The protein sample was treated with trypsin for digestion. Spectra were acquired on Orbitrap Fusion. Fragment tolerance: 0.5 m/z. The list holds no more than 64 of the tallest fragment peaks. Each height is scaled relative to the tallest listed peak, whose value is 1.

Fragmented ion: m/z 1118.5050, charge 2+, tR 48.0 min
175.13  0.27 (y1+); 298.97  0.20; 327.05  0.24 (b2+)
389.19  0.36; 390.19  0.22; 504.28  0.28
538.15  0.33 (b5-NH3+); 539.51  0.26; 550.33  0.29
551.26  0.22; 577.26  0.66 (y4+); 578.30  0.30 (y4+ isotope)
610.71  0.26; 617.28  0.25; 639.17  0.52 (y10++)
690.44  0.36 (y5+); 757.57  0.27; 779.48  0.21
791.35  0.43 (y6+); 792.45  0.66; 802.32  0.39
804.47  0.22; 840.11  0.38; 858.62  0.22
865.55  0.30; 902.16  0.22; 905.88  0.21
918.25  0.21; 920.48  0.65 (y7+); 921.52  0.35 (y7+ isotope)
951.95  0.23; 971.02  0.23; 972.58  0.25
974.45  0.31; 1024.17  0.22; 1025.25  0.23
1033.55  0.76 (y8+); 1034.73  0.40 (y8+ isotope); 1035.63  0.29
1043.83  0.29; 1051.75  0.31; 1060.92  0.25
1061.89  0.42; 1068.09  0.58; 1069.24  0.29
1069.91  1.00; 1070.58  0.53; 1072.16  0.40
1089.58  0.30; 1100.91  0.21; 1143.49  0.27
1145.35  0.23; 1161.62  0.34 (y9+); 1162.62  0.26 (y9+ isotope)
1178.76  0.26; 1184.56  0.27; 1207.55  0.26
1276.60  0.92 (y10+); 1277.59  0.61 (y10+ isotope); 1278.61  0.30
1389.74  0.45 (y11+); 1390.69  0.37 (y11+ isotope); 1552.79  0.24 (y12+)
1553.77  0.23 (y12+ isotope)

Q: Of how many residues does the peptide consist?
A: Number of residues: 18.

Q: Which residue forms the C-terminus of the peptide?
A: Arginine, R.

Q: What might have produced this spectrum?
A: YYGGNEYIDQLETLC(+57.02)QNR (0.99)

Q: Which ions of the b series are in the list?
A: b2.